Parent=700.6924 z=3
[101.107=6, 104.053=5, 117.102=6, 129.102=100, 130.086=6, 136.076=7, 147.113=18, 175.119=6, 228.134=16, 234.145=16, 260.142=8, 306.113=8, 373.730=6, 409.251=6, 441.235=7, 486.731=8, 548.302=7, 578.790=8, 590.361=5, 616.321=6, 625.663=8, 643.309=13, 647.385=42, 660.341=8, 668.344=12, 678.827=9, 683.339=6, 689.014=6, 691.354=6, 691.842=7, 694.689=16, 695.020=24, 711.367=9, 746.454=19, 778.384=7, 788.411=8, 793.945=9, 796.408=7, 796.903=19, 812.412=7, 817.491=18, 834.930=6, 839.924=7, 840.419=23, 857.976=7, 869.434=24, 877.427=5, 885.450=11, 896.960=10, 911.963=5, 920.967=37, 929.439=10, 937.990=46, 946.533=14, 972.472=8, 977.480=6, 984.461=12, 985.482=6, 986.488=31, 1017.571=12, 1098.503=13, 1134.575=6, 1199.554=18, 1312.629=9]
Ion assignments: y1+ +K (147.113) | y2+ +S (234.145) | y5+ +SNL (548.302) | y6+ +Y (711.367) | y7+ +T (812.412) | y8+ +G (869.434) | y9+ +D (984.461) | y10+ +N (1098.503) | y11+ +T (1199.554) | y12+ +L (1312.629) | y14++ +DK (778.384) | y15++ +I (834.930) | y16++ +T (885.450) | y17++ +A (920.967) | y18++ +M (986.488) | b2+ +KM (260.142) | b6+ (660.341) | b11++ (616.321) | b16++ (877.427) | b18++ +LS (977.480) | y1-H2O+ (129.102) | y1-NH3+ (130.086) | y17-H2O++ (911.963) | b6-NH3+ (643.309) | a1+ (101.107) | prec-H2O+++ (694.689) | prec-NH3+++ (695.020) | int(NL) (228.134) | immonium M (104.053) | immonium Y (136.076)
Best match: KMATIDKLTNDGTYSNLSK (prob. 99%)
Chemical formula: C89H150N24O32S
Bonds covered: 17 of 18
Measured neutral mass: 2099.055 Da
Residues whose order the peaks leave open: S15-N16

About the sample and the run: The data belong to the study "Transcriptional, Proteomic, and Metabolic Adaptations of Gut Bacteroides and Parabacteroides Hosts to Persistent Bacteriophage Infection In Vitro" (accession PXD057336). Proteins were cut into peptides with trypsin. Instrument: Orbitrap Exploris 480 (fragmentation by HCD).